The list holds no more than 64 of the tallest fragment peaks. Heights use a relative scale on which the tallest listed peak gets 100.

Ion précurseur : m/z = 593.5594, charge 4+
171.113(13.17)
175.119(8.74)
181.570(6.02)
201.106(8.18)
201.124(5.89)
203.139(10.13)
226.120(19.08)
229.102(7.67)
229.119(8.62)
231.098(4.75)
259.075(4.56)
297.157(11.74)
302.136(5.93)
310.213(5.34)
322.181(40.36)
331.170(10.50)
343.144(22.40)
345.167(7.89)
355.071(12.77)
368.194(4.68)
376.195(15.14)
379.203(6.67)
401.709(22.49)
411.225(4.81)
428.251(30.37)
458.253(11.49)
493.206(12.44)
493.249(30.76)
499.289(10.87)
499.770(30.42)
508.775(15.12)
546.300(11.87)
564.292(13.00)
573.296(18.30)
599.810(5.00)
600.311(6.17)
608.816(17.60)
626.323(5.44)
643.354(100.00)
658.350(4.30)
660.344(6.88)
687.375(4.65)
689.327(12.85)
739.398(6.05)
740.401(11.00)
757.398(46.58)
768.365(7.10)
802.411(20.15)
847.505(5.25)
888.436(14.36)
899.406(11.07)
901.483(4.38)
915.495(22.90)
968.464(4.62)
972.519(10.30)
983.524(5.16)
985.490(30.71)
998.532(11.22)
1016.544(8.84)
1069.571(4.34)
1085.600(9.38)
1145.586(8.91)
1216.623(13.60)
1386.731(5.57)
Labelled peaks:
y1	175.12
y3	376.20
y4	546.30
y5	643.35
y5++	322.18
y6	757.40
y6++	379.20
y7	888.44
y8	985.49
y8++	493.25
b2	171.11
b9	972.52
b10	1085.60
b12++	658.35
b13	1386.73
y5-NH3	626.32
y8-NH3	968.46
internal PM-CO	201.11
internal PM	229.10
internal TE	231.10
internal TEA	302.14
internal PVL	310.21
internal PMN	343.14
internal PEEH	493.21
internal PEEHPV	689.33
ID: VAPEEHPVLLTEAPMNPK[Acetyl]SNR
Certainty: 99%
Molecular formula: C103H167N29O33S
Calculated mass: 2370.2002 Da
Intensity explained: 50%
Bond coverage: 11 of 20
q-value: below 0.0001
Protein match: Actin (ACT1, P60010)
Protein positions: 96-116
Order taken from the database: V1-A2, P3-L9, T11-E12, S19-N20

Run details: Species of origin: Saccharomyces cerevisiae. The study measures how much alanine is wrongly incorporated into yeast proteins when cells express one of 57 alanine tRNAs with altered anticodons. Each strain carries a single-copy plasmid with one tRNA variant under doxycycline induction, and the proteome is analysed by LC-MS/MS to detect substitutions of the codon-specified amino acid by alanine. Sample conditions: material: cells; medium: medium lacking leucine and uracil. Enzyme used for proteolysis: trypsin. Tandem mass spectra were obtained on Orbitrap Eclipse by means of HCD fragmentation.